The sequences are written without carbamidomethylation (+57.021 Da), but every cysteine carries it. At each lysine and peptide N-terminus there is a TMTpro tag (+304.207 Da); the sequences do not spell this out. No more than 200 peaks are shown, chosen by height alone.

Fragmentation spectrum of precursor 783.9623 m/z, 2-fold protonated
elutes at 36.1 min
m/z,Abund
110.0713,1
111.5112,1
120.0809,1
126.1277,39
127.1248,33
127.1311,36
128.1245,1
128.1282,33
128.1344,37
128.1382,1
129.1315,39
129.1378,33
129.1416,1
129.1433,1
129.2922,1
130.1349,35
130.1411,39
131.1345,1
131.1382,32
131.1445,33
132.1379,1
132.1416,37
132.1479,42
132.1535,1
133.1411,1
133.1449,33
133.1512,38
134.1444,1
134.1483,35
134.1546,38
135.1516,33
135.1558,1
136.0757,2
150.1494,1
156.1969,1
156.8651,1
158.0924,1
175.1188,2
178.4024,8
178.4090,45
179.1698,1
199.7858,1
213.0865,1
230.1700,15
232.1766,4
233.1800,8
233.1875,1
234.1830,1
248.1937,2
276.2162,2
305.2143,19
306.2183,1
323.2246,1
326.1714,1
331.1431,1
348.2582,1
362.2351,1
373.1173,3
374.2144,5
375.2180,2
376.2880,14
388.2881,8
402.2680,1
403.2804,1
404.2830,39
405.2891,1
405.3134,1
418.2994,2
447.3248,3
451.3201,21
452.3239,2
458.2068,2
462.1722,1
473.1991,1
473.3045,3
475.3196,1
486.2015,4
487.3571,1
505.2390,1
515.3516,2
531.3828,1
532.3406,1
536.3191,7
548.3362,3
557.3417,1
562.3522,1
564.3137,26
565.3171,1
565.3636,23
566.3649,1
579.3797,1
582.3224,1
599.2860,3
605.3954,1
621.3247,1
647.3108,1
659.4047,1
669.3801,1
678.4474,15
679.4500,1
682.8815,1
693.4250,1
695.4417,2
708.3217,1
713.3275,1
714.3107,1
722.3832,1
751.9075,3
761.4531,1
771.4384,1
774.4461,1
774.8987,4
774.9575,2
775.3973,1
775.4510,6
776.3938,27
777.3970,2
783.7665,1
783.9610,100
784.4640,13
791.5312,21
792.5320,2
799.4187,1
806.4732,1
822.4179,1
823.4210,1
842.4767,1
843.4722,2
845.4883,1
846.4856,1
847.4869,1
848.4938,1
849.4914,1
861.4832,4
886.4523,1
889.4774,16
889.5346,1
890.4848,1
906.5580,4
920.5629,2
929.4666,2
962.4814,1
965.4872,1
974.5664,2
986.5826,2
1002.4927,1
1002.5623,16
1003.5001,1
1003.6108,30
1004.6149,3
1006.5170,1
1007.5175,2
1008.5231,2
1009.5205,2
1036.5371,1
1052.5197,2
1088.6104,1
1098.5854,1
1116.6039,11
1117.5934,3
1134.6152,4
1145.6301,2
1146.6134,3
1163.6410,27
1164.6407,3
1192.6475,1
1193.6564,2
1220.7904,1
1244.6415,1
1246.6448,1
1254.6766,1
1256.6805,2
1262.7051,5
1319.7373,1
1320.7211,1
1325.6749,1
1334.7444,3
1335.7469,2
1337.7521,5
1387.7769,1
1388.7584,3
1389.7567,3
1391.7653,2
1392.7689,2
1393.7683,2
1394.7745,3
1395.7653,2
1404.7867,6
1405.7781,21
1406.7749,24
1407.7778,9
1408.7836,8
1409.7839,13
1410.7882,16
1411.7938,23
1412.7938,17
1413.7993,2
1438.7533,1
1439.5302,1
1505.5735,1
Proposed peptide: VCPDLLNK 0.99
Chemical formula: C57[13C]14H121N13[15N]4O19S; Monoisotopic mass: 1565.9096 Da; Precursor error: +0.3 ppm; Bonds covered: 7 of 7; From protein: Nucleolar pre-ribosomal-associated protein 1 (URB1, O60287); Residues: 366-373; Protein's organism: Homo sapiens
Fragment annotation: 451.3201 y1, 565.3636 y2, 678.4474 y3, 791.5312 y4, 906.5580 y5, 1003.6108 y6, 1163.6410 y7, 582.3224 y7^2, 404.2830 b1, 564.3137 b2, 776.3938 b4, 889.4774 b5, 1002.5623 b6, 1116.6039 b7, 548.3362 y2-NH3, 889.5346 y5-NH3, 986.5826 y6-NH3, 1145.6301 y7-H2O, 1146.6134 y7-NH3, 1098.5854 b7-H2O, 376.2880 a1, 536.3191 a2, 861.4832 a5, 974.5664 a6, 1088.6104 a7, 774.9575 precursor-H2O^2, 775.4510 precursor-NH3^2, 783.9610 precursor^2, 213.0865 internal PD, 326.1714 internal PDL, 373.1173 internal CPD, 486.2015 internal CPDL, 305.2143 intact tag, 126.1277 reporter ion, 127.1248 reporter ion, 127.1311 reporter ion, 128.1245 reporter ion, 128.1282 reporter ion, 128.1344 reporter ion, 128.1382 reporter ion, 129.1315 reporter ion, 129.1378 reporter ion, 129.1416 reporter ion, 129.1433 reporter ion, 130.1349 reporter ion, 130.1411 reporter ion, 131.1345 reporter ion, 131.1382 reporter ion, 131.1445 reporter ion, 132.1379 reporter ion, 132.1416 reporter ion, 132.1479 reporter ion, 132.1535 reporter ion, 133.1411 reporter ion, 133.1449 reporter ion, 133.1512 reporter ion, 134.1444 reporter ion, 134.1483 reporter ion, 134.1546 reporter ion, 135.1516 reporter ion, 135.1558 reporter ion, 306.2183 intact tag M+1, 405.2891 b1 M+1, 452.3239 y1 M+1, 565.3171 b2 M+1, 566.3649 y2 M+1, 679.4500 y3 M+1, 777.3970 b4 M+1, 784.4640 precursor^2 M+1, 792.5320 y4 M+1, 890.4848 b5 M+1, 1004.6149 y6 M+1, 1164.6407 y7 M+1

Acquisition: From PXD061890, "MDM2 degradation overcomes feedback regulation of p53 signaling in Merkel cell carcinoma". Organism(s): Homo sapiens. Cleaved with trypsin. For these measurements the instrument was Orbitrap Fusion Lumos and fragmentation was done by HCD.